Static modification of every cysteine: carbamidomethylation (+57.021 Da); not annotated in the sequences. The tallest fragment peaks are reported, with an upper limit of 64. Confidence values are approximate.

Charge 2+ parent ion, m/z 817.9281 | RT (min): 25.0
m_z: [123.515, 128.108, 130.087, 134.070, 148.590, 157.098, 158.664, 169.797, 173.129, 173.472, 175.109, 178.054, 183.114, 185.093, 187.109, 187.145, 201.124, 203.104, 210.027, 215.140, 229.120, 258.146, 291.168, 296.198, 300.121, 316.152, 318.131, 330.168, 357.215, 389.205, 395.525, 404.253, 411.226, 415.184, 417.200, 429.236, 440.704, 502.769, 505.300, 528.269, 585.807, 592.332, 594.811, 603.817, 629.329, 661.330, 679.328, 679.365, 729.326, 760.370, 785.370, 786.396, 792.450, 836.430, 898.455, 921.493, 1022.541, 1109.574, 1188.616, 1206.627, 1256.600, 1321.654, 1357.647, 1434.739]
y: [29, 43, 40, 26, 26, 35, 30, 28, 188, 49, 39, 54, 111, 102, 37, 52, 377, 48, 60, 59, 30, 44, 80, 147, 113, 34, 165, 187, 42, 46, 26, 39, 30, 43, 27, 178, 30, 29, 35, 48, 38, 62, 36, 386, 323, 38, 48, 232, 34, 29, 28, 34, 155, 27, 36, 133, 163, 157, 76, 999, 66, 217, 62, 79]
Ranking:
* VTLDPSTEISSTIGSK | 99%
Molecular formula: C69H119N17O28 | Monoisotopic mass: 1633.8410 Da | Error: +0.4 ppm | Intensity explained: 79% | Bond coverage: 12 of 15 | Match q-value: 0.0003 | Precursor neutral mass: 1633.842 Da | Order taken from the database: V1-T2, G14-K16
Annotation: y3 291.168, y4 404.253, y5 505.300, y6 592.332, y7 679.365, y8 792.450, y9 921.493, y10 1022.541, y11 1109.574, y12 1206.627, y12^2 603.817, y13 1321.654, y13^2 661.330, y14 1434.739, b2 201.124, b4 429.236, y1-NH3 130.087, y10-H2O^2 502.769, y12-H2O 1188.616, y12-H2O^2 594.811, b2-H2O 183.114, b3-H2O 296.198, b4-H2O 411.226, a2 173.129, internal PS-CO 157.098, internal PS 185.093, internal TL-CO 187.145, internal TL 215.140, internal LD 229.120, internal IGS 258.146, internal DPS 300.121, internal STE 318.131, internal TLD 330.168, internal ISST 389.205, internal PSTE 415.184, internal EISS 417.200, internal PSTEI 528.269

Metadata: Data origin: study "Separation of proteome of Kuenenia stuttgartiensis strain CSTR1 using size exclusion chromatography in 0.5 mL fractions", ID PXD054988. The biological material was derived from Candidatus Kuenenia stuttgartensis. Recorded for this sample: run type: fraction series; strain: CSTR1; material: cell extract; extract: size exclusion fraction F17 (0.5 mL); fraction: F17. Digested with trypsin. MS/MS on Orbitrap Fusion, fragmentation by HCD.